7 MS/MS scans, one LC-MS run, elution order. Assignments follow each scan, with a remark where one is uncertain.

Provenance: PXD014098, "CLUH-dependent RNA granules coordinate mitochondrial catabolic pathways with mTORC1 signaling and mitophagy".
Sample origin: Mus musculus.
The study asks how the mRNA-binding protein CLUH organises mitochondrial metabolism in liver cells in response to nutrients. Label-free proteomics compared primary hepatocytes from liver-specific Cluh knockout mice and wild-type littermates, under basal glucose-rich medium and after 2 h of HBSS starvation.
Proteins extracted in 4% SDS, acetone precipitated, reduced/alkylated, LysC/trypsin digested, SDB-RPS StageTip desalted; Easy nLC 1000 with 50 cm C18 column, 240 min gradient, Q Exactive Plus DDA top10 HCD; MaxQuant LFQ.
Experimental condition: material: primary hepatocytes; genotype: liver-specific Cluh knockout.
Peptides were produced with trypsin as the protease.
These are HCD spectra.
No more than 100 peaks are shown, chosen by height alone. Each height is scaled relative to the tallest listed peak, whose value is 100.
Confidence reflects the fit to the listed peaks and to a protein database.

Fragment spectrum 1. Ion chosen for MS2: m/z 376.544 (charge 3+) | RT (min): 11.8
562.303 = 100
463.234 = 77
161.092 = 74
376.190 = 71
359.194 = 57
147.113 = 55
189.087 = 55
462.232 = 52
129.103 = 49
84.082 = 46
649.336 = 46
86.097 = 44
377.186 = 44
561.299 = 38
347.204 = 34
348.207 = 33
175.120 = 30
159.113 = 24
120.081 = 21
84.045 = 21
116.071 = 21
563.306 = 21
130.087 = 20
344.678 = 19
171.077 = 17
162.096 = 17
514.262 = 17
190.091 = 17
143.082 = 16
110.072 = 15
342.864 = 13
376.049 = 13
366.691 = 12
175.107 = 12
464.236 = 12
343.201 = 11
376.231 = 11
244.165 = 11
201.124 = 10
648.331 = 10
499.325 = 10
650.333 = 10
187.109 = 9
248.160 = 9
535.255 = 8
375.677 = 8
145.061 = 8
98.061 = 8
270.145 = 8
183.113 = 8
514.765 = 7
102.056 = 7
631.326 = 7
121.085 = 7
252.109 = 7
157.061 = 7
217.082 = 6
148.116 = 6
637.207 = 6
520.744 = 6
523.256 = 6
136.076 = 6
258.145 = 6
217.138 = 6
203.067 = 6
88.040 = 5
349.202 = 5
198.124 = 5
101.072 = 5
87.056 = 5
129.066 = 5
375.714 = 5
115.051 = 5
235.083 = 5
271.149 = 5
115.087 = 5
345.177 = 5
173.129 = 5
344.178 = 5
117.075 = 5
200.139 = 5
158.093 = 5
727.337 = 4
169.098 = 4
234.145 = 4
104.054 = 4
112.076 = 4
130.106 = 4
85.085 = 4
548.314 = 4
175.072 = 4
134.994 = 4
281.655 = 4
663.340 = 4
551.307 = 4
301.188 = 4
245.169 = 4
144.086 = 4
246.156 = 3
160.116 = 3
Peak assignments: nothing assigned
Peptide matches: not identified

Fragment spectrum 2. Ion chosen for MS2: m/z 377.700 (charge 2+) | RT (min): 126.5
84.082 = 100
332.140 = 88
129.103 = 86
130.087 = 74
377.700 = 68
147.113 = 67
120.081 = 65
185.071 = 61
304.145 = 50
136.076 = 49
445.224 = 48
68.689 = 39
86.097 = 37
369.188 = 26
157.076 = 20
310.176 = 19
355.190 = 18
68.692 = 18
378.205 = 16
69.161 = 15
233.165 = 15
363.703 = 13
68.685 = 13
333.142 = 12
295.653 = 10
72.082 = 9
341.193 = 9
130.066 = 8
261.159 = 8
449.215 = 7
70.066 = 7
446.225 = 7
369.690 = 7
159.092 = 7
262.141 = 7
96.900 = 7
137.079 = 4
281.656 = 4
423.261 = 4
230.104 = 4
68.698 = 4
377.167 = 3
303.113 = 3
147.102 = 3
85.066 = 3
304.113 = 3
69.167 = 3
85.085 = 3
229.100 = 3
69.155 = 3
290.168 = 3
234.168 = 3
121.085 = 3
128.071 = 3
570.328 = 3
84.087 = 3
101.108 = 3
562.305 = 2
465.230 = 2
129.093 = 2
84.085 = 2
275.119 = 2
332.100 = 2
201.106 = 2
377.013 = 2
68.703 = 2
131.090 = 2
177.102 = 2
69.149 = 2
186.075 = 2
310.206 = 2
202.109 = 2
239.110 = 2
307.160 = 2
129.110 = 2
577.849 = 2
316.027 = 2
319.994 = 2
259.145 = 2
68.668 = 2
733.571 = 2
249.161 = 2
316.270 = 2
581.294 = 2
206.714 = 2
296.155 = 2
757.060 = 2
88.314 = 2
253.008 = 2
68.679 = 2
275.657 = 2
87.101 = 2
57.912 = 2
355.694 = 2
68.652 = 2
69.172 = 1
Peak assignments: nothing assigned
Peptide matches: none found

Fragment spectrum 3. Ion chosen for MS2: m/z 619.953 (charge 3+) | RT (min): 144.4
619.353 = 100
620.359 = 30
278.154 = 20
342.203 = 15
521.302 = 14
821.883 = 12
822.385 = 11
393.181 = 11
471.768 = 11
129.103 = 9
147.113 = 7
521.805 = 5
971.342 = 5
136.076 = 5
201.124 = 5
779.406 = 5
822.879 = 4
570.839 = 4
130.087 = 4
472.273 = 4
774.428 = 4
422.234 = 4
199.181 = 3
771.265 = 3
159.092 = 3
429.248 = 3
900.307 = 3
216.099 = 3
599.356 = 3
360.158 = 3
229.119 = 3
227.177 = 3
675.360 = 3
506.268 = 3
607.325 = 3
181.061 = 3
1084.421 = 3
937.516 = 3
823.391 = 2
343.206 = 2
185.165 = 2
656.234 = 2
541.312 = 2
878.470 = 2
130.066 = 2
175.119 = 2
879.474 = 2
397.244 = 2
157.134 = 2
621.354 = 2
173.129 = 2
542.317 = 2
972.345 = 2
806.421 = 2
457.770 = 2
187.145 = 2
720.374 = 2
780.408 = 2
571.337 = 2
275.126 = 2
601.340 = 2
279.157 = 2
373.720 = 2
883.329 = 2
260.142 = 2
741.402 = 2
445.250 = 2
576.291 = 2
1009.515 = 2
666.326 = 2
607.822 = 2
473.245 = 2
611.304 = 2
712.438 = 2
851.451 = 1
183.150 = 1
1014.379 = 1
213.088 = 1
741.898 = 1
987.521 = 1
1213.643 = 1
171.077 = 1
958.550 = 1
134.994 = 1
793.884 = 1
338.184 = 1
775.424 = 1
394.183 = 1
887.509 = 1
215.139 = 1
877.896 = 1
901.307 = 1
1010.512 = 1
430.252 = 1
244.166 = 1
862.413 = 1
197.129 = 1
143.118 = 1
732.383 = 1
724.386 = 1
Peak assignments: nothing assigned
Peptide matches: none found

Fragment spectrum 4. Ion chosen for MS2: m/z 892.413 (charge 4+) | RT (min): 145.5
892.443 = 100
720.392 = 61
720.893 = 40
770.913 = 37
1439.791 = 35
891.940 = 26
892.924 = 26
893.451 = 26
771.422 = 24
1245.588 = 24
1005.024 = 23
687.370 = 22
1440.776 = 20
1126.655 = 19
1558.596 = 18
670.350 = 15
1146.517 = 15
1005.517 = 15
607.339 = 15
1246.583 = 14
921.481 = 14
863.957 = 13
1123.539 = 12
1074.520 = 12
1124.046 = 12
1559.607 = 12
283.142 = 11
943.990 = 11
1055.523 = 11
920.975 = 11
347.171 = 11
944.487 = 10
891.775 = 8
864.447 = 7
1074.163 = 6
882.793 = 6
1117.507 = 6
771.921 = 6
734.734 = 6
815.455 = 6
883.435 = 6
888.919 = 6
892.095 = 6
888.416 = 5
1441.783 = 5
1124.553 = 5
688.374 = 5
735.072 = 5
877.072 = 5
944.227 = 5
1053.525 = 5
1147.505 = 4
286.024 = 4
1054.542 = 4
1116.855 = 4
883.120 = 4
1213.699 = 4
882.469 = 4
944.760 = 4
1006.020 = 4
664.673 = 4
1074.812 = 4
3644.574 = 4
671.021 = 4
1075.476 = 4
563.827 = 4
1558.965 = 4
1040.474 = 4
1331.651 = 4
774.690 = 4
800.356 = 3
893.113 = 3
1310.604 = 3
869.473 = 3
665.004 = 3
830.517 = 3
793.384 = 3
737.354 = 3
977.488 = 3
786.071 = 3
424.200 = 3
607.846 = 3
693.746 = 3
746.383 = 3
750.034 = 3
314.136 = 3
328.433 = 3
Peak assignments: nothing assigned
Peptide matches: no confident match

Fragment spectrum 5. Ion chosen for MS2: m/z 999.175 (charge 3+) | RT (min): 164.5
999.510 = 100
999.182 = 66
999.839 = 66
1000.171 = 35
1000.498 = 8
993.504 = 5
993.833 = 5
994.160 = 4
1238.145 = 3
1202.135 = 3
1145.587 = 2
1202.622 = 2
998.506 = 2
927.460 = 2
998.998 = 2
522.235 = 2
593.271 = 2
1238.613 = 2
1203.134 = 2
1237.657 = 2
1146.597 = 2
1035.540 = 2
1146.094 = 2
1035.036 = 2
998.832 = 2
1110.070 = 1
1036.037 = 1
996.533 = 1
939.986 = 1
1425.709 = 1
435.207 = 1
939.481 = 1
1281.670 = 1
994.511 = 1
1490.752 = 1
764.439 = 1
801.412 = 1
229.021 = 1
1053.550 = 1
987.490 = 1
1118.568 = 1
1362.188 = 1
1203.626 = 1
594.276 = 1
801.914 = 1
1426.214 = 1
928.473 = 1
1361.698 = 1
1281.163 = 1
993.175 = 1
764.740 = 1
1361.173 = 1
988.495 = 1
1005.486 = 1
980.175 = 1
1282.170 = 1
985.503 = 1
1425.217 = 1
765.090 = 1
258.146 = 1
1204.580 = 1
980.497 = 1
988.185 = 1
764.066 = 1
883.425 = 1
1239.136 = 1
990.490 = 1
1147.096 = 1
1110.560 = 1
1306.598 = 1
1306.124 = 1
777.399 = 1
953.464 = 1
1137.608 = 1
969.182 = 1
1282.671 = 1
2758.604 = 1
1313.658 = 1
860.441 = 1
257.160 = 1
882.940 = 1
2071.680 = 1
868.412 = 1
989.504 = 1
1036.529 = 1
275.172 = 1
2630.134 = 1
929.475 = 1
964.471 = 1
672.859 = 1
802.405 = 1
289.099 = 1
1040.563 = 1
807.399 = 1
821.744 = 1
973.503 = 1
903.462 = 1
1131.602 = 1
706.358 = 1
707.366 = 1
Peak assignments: nothing assigned
Peptide matches: no peptide assigned

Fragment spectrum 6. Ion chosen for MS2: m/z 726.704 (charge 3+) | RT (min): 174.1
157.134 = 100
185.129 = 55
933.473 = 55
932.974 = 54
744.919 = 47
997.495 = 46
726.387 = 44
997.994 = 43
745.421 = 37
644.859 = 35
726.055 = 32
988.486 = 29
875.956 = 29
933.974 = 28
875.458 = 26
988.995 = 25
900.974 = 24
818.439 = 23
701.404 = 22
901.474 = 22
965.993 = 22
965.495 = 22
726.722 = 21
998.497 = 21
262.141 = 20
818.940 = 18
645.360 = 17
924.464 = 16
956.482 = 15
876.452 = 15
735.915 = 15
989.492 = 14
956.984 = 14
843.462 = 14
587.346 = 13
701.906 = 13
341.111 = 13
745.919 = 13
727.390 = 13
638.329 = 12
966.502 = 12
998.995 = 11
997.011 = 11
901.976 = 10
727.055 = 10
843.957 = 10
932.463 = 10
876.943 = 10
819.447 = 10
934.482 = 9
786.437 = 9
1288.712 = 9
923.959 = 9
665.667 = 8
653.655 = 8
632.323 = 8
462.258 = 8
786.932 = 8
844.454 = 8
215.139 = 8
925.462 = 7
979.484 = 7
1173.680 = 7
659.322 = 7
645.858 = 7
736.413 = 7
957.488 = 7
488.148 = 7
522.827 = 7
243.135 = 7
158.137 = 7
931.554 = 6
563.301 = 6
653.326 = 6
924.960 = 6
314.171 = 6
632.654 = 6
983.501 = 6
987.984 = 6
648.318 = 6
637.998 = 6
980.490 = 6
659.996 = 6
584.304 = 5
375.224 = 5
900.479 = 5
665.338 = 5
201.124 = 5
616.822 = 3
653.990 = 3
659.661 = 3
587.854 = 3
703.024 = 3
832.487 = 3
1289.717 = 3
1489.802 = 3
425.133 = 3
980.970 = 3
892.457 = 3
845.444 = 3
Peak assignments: nothing assigned
Peptide matches: unassigned
Seems to contain ions of: ALENNM[+15.9949]SLDEIVRLTSIDK (3+, m/z 726.37): b2 185.129, y2 262.141, b3 314.171, y3 375.224, y4 462.258, y5 563.301, y7 832.487, y8 931.554, y10 1173.680, y11 1288.712

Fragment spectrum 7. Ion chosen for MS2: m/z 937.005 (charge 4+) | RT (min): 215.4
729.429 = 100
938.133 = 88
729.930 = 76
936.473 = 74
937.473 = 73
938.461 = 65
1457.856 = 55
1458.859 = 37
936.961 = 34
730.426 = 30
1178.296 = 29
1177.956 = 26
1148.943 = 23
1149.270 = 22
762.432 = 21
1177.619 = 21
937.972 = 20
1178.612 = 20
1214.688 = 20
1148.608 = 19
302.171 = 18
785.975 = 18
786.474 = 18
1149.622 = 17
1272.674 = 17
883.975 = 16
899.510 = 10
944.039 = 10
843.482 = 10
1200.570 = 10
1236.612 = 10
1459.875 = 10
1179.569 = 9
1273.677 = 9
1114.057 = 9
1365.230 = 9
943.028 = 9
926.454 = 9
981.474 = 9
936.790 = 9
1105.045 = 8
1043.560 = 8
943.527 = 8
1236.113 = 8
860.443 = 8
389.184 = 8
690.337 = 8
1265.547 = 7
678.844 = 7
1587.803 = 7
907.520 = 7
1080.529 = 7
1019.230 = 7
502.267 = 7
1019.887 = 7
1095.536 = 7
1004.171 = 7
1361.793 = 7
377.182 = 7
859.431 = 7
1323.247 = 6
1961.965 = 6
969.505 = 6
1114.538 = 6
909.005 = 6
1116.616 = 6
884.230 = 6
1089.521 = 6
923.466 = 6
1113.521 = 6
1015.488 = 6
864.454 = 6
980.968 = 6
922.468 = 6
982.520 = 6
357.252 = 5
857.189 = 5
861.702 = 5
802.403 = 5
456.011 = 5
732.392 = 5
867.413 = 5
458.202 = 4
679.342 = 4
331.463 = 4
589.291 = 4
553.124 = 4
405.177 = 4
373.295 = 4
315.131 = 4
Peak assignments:
  357.252 y3 +IPK
  1457.856 y13
  729.429 y13^2
  785.975 y14^2 +L
  843.482 y15^2 +D
  907.520 y16^2 +Q
  943.028 y17^2 +A
  864.454 y23^3
  1019.230 y27^3
  1148.608 y31^3
  1177.619 y32^3 +S
  302.171 b3 +TIS
  690.337 b7
  922.468 b17-NH3^2
  315.131 int AQD
  389.184 int PGYA
  405.177 int SPGY
  502.267 int PGYAI
  729.930 y13^2+i
  730.426 y13^2+2i
  786.474 y14^2+i
  943.527 y17^2+i
  1148.943 y31^3+i
  1149.270 y31^3+2i
  1177.956 y32^3+i
  1178.296 y32^3+2i
  1458.859 y13+i
Peptide matches:
  TISPGYAITIHNGTFTWAQDLPPTLHSLNIQIPK (probable)
Chemical formula: C173H266N44O49 | Monoisotopic mass: 3743.9675 Da | Protein: ATP-binding cassette sub-family C member 3 (Abcc3, B2RX12) | Location: 619-652